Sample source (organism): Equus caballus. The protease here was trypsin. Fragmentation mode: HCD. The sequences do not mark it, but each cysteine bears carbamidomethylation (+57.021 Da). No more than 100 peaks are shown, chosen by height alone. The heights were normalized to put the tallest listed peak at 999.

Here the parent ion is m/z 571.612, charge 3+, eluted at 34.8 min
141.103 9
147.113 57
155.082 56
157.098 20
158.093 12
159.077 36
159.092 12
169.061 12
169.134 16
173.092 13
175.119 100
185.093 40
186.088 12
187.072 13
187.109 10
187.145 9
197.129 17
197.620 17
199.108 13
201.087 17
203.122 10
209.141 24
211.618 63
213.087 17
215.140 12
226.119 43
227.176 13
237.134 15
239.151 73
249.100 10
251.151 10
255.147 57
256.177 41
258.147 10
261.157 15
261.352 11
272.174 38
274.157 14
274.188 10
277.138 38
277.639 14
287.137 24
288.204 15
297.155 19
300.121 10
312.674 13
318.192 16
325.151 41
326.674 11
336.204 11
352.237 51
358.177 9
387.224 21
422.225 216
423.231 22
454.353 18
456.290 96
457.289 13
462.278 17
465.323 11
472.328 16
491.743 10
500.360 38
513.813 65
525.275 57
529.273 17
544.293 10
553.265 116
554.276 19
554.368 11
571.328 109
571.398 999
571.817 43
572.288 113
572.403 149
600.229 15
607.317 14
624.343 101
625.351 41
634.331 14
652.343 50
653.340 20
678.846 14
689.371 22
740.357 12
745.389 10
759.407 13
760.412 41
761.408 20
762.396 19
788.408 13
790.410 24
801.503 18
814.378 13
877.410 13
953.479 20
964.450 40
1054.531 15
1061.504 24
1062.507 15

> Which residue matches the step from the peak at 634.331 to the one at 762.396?
For a gap of 128.065, the match is glutamine (Q), with residue mass 128.059.

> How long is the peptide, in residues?
Its length is 16 residues.

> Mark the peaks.
y1 +K 147.113, y4 +MAL 462.278, y6 +GD 634.331, y7 +Q 762.396, y8 +D 877.410, y9 +S 964.450, y10 +P 1061.504, b4 422.225, b4++ 211.618, b5 +M 553.265, b5++ 277.138, b6 +V 652.343, b6++ 326.674, a5 525.275, a6 624.343, int(PSD) 300.121, int(PSDQGD) 600.229, b5++ M+1 277.639, b4 M+1 423.231, a6 M+1 625.351, b6 M+1 653.340, y10 M+1 1062.507

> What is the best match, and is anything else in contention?
1. RAGHMVPSDQGDMALK | 0.99

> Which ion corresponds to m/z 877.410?
It is y8 at m/z 877.410: the last 8 residues (DQGDMALK), charge 1+.

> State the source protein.
Carboxypeptidase (SCPEP1, F7ACF3), residues 460 to 475.